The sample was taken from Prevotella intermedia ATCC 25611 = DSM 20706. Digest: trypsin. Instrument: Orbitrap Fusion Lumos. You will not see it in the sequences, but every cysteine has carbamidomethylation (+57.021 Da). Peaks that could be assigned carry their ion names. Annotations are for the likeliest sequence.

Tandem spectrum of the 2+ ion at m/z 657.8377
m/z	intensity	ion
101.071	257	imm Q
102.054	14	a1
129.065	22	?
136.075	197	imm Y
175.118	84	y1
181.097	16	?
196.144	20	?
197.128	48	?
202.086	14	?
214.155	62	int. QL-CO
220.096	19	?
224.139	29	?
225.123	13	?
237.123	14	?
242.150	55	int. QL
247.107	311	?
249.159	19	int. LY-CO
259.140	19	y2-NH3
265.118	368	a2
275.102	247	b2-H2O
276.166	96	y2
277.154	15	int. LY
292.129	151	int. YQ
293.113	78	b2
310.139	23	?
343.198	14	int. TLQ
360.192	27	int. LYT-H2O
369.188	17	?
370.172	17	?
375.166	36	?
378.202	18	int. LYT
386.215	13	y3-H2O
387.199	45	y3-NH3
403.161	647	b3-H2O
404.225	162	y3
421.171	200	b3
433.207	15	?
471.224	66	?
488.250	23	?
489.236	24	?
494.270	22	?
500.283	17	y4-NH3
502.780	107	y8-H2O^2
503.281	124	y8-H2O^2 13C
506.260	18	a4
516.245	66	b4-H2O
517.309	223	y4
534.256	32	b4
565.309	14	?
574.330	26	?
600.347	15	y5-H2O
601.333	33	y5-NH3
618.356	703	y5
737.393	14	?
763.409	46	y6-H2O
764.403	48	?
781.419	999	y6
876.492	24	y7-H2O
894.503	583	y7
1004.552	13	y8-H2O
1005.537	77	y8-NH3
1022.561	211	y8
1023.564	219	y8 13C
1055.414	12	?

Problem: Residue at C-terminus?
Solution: Arginine (R)

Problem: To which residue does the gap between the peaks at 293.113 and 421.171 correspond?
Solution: The two peaks differ by 128.058; this matches glutamine (Q), residue mass 128.059.

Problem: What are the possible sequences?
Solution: EYQLYTLQTR (confidence 99%)

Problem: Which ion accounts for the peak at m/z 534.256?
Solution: m/z 534.256 is due to b4, that is, the first 4 residues (EYQL), charge 1+.

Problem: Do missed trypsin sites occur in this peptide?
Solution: Count: 0.